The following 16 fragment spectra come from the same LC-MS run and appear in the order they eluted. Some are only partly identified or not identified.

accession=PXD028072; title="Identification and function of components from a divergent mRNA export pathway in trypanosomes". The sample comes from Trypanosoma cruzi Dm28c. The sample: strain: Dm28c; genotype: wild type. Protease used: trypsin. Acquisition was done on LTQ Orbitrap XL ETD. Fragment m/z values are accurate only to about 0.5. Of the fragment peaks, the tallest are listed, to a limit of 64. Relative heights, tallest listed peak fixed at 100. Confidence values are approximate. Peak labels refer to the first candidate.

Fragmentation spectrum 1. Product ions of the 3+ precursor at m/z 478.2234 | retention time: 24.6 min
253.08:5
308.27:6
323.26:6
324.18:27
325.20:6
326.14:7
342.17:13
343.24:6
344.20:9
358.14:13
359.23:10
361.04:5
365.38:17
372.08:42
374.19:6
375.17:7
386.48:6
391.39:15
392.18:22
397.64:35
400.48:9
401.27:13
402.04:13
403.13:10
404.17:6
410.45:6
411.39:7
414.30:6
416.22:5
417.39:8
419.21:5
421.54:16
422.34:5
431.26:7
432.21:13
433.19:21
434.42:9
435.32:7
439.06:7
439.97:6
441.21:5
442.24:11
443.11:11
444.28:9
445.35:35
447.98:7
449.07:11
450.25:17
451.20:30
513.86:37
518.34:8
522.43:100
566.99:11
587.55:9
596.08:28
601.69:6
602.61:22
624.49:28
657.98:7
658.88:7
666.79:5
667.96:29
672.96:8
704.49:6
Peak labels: 365.38 = y6(2+); 372.08 = b3-H2O; 397.64 = y10(3+); 421.54 = b7(2+) or y7(2+); 522.43 = y9(2+); 596.08 = y10(2+)
Sequences that fit:
#1 EIM(ox)NSIHDAC(cam)VK: very likely
Theoretical neutral mass: 1431.6486 Da | Order taken from the database: E1-I2, N4-I6, H7-K12

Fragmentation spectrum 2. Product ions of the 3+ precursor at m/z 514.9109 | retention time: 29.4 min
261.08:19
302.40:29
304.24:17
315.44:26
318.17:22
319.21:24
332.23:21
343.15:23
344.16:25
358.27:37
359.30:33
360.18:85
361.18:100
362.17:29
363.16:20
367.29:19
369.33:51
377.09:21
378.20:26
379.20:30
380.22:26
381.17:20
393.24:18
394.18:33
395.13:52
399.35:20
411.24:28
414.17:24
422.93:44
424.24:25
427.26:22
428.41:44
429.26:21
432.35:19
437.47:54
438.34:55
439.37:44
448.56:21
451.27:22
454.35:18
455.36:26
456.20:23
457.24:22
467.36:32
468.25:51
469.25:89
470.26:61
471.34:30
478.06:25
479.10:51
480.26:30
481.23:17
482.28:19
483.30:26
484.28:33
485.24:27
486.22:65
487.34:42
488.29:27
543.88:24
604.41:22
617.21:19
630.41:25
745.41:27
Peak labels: 304.24 = y2; 467.36 = y3; 604.41 = y4
Sequences that fit:
#1 (pyro)-QAQKELEEHYER: very likely
Theoretical neutral mass: 1541.7110 Da | Order taken from the database: Q1-E8, E11-R12

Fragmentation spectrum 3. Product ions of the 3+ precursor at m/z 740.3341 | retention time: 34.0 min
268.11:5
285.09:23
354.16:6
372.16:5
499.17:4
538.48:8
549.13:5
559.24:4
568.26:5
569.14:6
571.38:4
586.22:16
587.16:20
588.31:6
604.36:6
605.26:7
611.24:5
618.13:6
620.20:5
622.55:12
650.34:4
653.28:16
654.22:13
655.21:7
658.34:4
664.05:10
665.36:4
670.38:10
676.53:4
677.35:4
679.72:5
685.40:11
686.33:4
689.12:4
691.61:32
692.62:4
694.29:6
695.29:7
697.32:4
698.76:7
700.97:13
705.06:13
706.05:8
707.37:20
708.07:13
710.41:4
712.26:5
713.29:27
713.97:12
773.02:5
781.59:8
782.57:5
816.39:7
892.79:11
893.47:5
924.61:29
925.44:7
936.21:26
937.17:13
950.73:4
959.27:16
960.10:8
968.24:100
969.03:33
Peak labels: 285.09 = b2; 354.16 = b3-H2O; 372.16 = b3; 538.48 = y4; 622.55 = y10(2+); 653.28 = y5; 691.61 = y18(3+); 773.02 = y13(2+); 781.59 = y6; 782.57 = y6 M+1; 816.39 = y14(2+); 924.61 = y16(2+); 968.24 = y17(2+)
Sequences that fit:
#1 FHSSESGEDM(ox)TTLKDYVTR: near certain
Theoretical neutral mass: 2217.9848 Da | Order taken from the database: S4-E5, G7-D9, M10-L13, Y16-R19

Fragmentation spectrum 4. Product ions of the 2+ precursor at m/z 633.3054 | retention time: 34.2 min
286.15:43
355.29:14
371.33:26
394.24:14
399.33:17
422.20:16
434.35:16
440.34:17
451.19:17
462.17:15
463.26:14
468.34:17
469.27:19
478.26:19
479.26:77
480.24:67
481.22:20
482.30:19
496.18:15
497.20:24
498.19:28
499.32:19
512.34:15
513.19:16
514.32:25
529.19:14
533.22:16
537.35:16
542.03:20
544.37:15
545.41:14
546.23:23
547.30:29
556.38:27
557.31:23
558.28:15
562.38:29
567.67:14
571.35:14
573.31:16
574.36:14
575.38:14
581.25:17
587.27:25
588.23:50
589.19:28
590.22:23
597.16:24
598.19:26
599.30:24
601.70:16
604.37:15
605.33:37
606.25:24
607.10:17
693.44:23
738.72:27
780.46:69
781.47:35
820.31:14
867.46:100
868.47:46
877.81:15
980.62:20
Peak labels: 286.15 = b3; 371.33 = a4; 399.33 = b4; 434.35 = y4; 468.34 = b5-H2O; 544.37 = y5-H2O; 562.38 = y5; 573.31 = b6; 693.44 = y6; 780.46 = y7; 781.47 = y7 M+1; 867.46 = y8; 868.47 = y8 M+1; 980.62 = y9
Sequences that fit:
#1 IGDLSSMQEGTK: near certain
Theoretical neutral mass: 1264.5969 Da | Order taken from the database: I1-D3, E9-K12

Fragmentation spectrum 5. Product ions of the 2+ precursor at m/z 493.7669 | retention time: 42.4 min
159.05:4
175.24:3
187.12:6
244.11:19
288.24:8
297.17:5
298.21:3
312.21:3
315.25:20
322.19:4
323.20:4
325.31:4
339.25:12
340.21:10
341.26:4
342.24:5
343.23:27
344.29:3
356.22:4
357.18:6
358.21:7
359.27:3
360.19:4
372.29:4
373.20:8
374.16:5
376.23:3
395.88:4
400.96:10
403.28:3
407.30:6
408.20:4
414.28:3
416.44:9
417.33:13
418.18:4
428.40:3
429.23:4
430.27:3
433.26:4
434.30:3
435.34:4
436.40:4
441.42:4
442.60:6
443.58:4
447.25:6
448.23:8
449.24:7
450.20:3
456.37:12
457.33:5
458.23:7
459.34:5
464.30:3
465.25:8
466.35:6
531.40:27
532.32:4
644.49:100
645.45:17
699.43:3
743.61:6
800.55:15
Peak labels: 175.24 = y1; 187.12 = b2; 244.11 = b3; 288.24 = y2; 315.25 = a4; 325.31 = b4-H2O; 343.23 = b4; 400.96 = y7(2+); 417.33 = y3; 418.18 = y3 M+1; 456.37 = b5; 531.40 = y4; 532.32 = y4 M+1; 644.49 = y5; 645.45 = y5 M+1; 699.43 = b7; 743.61 = y6; 800.55 = y7
Sequences that fit:
#1 DAGVLNEIR: near certain
Theoretical neutral mass: 985.5193 Da | Order taken from the database: D1-A2

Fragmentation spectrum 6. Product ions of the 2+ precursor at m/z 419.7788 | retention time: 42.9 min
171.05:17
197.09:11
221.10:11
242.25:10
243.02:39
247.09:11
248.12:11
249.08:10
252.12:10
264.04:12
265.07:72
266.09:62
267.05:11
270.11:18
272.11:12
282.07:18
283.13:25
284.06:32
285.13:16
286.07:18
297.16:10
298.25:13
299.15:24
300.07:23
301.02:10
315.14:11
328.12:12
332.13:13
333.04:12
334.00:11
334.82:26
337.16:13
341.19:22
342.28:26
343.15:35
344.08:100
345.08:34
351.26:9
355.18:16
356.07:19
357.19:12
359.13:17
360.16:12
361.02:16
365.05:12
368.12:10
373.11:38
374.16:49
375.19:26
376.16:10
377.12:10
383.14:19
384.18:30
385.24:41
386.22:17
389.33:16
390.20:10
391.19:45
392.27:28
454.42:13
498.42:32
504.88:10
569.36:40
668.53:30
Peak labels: 171.05 = b2; 242.25 = a3; 252.12 = b3-H2O; 270.11 = b3; 272.11 = y2; 334.82 = y6(2+); 341.19 = b4; 385.24 = y3; 498.42 = y4; 569.36 = y5; 668.53 = y6
Sequences that fit:
#1 VAVALLPR: near certain
Theoretical neutral mass: 837.5436 Da | Order taken from the database: V1-A2, P7-R8

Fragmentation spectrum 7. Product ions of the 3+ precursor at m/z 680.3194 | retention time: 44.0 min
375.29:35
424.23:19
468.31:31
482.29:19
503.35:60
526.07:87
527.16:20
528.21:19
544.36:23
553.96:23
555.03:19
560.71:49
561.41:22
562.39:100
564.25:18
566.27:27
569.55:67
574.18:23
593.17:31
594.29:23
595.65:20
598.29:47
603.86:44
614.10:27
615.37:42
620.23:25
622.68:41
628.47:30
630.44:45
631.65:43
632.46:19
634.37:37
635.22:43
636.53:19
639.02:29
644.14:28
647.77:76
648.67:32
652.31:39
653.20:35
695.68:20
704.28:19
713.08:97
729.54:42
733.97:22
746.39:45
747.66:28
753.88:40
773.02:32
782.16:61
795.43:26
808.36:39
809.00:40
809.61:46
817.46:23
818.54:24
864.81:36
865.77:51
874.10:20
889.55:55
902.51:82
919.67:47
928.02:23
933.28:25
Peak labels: 375.29 = y3; 503.35 = y4; 569.55 = y9(2+); 615.37 = b6; 647.77 = y11(2+); 713.08 = y12(2+); 746.39 = b7; 795.43 = y6; 889.55 = b16(2+); 902.51 = b9; 928.02 = y16(2+); 933.28 = b17(2+)
Sequences that fit:
#1 LAGC(cam)NVMGVNNNEYQISR: very likely
Theoretical neutral mass: 2037.9360 Da | Order taken from the database: L1-A2, G3-V6, G8-V9, E13-Y14

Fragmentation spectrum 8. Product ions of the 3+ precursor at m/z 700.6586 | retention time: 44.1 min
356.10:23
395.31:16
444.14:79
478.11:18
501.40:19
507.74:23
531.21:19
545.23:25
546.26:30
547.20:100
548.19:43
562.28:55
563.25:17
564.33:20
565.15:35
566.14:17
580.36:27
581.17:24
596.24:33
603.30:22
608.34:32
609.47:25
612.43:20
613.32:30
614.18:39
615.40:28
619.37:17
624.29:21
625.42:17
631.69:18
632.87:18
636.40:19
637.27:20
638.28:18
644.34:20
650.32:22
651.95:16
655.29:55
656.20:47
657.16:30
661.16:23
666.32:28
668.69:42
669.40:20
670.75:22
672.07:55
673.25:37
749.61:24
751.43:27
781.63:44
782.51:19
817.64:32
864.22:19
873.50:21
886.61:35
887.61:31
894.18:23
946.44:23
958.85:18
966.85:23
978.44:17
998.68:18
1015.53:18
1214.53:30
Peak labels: 395.31 = y6(2+); 507.74 = b11(2+); 603.30 = y5 or b6; 637.27 = y11(2+); 749.61 = y14(2+) or b15(2+); 886.61 = y7; 894.18 = y17(2+); 958.85 = y18(2+); 1015.53 = y8; 1214.53 = b13
Sequences that fit:
#1 ALESSDPAGGEAEPWQNSVR: very likely
Theoretical neutral mass: 2098.9556 Da | Order taken from the database: A1-L2, S4-G9, G10-E11, W15-R20

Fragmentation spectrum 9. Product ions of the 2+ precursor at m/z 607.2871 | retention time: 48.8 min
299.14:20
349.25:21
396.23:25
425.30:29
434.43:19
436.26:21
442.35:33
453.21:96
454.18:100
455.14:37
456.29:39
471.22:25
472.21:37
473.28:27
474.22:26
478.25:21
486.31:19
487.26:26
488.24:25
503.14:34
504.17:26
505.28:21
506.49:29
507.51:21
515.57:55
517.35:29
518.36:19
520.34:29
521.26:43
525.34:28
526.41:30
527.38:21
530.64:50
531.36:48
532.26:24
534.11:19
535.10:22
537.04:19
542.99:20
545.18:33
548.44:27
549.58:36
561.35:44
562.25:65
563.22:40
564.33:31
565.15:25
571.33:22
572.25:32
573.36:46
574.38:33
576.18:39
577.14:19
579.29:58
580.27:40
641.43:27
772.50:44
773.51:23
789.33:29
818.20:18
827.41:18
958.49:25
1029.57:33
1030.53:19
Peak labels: 442.35 = b4; 515.57 = y8(2+); 526.41 = y4; 573.36 = b5; 641.43 = y5; 772.50 = y6; 773.51 = y6 M+1; 958.49 = y7; 1029.57 = y8; 1030.53 = y8 M+1
Sequences that fit:
#1 AIAWMDSYTR: very likely
Theoretical neutral mass: 1212.5597 Da | Order taken from the database: A1-I2, S7-R10

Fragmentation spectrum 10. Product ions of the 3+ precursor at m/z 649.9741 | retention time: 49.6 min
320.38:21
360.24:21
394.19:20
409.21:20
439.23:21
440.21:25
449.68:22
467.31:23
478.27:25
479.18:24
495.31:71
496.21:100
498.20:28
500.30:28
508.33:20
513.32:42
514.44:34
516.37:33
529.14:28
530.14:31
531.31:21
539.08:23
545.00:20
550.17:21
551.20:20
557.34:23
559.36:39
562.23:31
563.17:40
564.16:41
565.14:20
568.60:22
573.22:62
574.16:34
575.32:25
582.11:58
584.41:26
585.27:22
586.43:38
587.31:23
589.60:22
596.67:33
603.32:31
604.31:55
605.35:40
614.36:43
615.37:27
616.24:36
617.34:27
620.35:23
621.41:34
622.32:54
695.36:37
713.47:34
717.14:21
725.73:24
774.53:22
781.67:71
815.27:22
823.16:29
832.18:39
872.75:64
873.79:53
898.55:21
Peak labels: 440.21 = b5-H2O; 498.20 = y4; 500.30 = y9(2+); 559.36 = b6; 582.11 = y10(2+); 695.36 = y12(2+); 713.47 = y6; 725.73 = b14(2+); 774.53 = y14(2+); 832.18 = y15(2+); 898.55 = y8
Sequences that fit:
#1 GEVDGTVQYTGQNTFFGK: very likely
Theoretical neutral mass: 1946.9010 Da | Order taken from the database: G1-V3, G5-T6, V7-Q8, G11-Q12, N13-T14, F15-K18

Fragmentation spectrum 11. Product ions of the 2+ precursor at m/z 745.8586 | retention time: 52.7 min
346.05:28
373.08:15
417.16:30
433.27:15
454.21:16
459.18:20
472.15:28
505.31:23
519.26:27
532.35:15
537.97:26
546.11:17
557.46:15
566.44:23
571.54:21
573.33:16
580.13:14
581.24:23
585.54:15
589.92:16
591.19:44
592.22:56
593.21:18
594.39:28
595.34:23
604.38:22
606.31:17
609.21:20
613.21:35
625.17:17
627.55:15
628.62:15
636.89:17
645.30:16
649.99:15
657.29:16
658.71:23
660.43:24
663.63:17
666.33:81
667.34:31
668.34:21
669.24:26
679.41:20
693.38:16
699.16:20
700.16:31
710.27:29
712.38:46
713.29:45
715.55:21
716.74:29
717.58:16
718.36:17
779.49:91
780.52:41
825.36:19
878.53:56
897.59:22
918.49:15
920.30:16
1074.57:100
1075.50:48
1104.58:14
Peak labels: 346.05 = b3; 417.16 = b4; 519.26 = y5; 537.97 = y10(2+); 573.33 = y11(2+); 613.21 = b6; 666.33 = y6; 667.34 = y6 M+1; 712.38 = b7; 779.49 = y7; 780.52 = y7 M+1; 825.36 = b8; 878.53 = y8; 1074.57 = y10; 1075.50 = y10 M+1
Sequences that fit:
#1 DDDAPVVLFNSGNK: very likely
Theoretical neutral mass: 1489.7049 Da | Order taken from the database: P5-V6, N10-K14

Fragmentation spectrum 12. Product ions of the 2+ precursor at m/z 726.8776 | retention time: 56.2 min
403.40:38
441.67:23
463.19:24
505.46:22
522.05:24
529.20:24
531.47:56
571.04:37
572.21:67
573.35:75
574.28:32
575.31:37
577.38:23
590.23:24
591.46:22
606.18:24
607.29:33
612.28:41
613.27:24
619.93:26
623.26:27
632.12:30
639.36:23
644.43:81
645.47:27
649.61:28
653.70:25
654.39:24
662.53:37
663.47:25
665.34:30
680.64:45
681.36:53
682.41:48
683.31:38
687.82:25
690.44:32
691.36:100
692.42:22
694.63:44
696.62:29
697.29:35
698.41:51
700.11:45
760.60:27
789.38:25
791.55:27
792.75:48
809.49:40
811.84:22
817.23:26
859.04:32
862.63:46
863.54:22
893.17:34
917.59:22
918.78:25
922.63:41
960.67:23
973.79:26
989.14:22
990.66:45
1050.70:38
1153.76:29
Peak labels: 403.40 = y3; 531.47 = y4; 577.38 = y9(2+); 591.46 = b5; 644.43 = y5; 662.53 = b6; 791.55 = y6 or b7-H2O; 809.49 = b7; 862.63 = y7; 863.54 = y7 M+1; 922.63 = b8; 990.66 = y8; 1050.70 = b9; 1153.76 = y9
Sequences that fit:
#1 DALYQAFLQQQK: near certain
Theoretical neutral mass: 1451.7409 Da | Order taken from the database: D1-L3, Q10-K12

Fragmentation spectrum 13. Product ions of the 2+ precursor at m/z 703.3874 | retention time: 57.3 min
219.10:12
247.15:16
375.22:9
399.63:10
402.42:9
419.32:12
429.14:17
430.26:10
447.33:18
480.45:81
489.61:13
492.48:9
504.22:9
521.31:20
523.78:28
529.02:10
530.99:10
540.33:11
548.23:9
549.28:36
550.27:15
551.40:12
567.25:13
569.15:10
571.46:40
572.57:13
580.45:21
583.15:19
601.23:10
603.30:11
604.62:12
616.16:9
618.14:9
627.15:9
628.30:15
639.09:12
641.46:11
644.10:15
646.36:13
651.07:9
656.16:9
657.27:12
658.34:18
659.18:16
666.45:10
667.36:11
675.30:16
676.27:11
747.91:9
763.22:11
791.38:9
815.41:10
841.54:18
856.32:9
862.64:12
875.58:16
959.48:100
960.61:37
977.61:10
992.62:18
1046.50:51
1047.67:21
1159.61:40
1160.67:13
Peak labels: 219.10 = a2; 247.15 = b2; 375.22 = y3; 419.32 = a4; 429.14 = b4-H2O; 447.33 = b4; 480.45 = y9(2+); 523.78 = y10(2+); 571.46 = y11-H2O(2+); 580.45 = y11(2+); 658.34 = y6-H2O; 791.38 = y7; 959.48 = y9; 960.61 = y9 M+1; 1046.50 = y10; 1047.67 = y10 M+1; 1159.61 = y11; 1160.67 = y11 M+1
Sequences that fit:
#1 FVLSPADTSLLSR: near certain
Theoretical neutral mass: 1404.7613 Da | Order taken from the database: F1-V2, P5-A6, D7-L10, L11-R13

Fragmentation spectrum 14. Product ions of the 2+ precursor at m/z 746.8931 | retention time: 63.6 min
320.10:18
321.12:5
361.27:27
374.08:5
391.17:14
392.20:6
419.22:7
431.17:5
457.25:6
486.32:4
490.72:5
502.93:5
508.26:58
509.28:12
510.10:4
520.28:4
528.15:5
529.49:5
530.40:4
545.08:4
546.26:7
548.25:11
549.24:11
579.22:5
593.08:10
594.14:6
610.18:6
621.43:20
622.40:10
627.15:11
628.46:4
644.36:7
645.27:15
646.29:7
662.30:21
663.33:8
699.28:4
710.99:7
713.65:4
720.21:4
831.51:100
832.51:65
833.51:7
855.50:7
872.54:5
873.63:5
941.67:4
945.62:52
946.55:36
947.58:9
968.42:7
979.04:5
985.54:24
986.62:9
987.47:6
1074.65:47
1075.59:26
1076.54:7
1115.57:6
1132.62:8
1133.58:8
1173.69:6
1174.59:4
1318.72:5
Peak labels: 320.10 = b3; 361.27 = y3; 391.17 = a4; 419.22 = b4; 508.26 = y4; 509.28 = y4 M+1; 520.28 = a5; 548.25 = b5; 621.43 = y5; 622.40 = y5 M+1; 644.36 = b6-H2O; 645.27 = b6-NH3; 646.29 = b6-NH3 M+1; 662.30 = b6; 663.33 = b6 M+1; 831.51 = y7; 832.51 = y7 M+1; 855.50 = b8-NH3; 872.54 = b8; 945.62 = y8; 946.55 = y8 M+1; 968.42 = b9-NH3; 985.54 = b9; 986.62 = b9 M+1; 1074.65 = y9; 1075.59 = y9 M+1; 1115.57 = b10-NH3; 1132.62 = b10; 1173.69 = y10; 1174.59 = y10 M+1; 1318.72 = b12
Sequences that fit:
#1 FGDVENPLLFSVR: near certain
Theoretical neutral mass: 1491.7722 Da | Order taken from the database: F1-D3, P7-L8, S11-V12

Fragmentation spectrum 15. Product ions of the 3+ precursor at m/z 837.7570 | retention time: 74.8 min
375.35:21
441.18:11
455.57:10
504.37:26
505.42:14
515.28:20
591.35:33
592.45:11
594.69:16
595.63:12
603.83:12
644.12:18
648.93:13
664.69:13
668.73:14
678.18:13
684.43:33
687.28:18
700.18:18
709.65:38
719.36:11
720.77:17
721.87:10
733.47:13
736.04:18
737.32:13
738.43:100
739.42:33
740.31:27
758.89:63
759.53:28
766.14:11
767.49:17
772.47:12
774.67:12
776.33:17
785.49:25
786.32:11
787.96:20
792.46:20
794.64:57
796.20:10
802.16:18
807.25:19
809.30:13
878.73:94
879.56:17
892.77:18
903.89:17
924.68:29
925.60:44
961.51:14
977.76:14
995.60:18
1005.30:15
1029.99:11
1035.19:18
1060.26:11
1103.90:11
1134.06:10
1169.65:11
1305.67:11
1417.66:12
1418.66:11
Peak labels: 375.35 = y3; 504.37 = y4; 515.28 = b5; 591.35 = y5; 592.45 = y5 M+1; 687.28 = b7; 709.65 = b15(2+); 738.43 = y6; 739.42 = y6 M+1; 758.89 = b16(2+); 774.67 = y15-H2O(2+); 785.49 = b17-H2O(2+); 794.64 = b17(2+); 878.73 = b19-H2O(2+); 924.68 = y8; 995.60 = y9; 1060.26 = b22-H2O(2+); 1417.66 = b15; 1418.66 = b15 M+1
Sequences that fit:
#1 TNDLAGDGTTTSAVLVASVFSESLR: very likely
Theoretical neutral mass: 2510.2500 Da | Order taken from the database: T1-A5, G6-D7, G8-L15, S18-V19, S23-R25

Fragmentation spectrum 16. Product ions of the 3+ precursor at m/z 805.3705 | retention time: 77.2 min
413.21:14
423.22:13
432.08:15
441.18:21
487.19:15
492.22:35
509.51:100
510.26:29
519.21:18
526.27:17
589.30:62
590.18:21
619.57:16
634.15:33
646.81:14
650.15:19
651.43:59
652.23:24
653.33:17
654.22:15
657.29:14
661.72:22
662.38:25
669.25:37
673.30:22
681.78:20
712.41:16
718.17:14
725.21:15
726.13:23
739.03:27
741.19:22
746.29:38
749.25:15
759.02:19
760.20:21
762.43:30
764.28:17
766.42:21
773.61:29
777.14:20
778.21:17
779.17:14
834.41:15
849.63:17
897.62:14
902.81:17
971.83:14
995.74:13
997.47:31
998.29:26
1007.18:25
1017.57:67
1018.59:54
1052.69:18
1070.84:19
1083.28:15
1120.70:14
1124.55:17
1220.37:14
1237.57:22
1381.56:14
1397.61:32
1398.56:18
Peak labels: 492.22 = y4; 509.51 = y8(2+); 589.30 = y9(2+); 619.57 = b10(2+); 739.03 = b12-H2O(2+); 997.47 = b16(2+); 1017.57 = y8; 1018.59 = y8 M+1; 1070.84 = b17(2+); 1120.70 = b18(2+); 1124.55 = b9; 1237.57 = b10; 1397.61 = b11; 1398.56 = b11 M+1
Sequences that fit:
#1 VFIMDNC(cam)EDLC(cam)PEWLAFVR: toss-up